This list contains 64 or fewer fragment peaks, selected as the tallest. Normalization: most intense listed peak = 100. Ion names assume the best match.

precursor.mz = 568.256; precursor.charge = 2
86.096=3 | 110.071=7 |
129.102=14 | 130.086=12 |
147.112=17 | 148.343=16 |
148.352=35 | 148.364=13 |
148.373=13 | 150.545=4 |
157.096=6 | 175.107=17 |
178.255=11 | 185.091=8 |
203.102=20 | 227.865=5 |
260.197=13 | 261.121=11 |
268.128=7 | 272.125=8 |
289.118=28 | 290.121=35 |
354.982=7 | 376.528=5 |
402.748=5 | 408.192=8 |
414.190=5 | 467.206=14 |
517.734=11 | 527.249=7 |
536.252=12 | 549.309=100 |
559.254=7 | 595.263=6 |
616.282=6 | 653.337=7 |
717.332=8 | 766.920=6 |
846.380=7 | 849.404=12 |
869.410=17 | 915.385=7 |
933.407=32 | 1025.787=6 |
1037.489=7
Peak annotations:
- imm(H), 110.07
- y1-H2O, 129.10
- y1-NH3, 130.09
- y1, 147.11
- a2, 175.11
- b2-H2O, 185.09
- b2, 203.10
- b3-H2O, 272.13
- y3, 408.19
- y8++, 467.21
- y9++, 517.73
- precursor-CH4SO++, 536.25
- precursor-H2O++, 559.25
- y5, 616.28
- y6-CH4SO, 653.34
- y6, 717.33
- y7, 846.38
- y8-CH4SO, 869.41
- y8, 933.41
First choice: TTSETAHNM[Oxidation]K, 0.99
Mods: oxidation on M9 | Chemical formula: C44H74N14O19S | Monoisotopic mass: 1134.4975 Da | Measured neutral mass: 1134.497 Da | Termini: one end was not made by the enzyme

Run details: Sample conditions: organism: Saccharomyces cerevisiae. Peptides were produced with trypsin as the protease. Fragmented by HCD.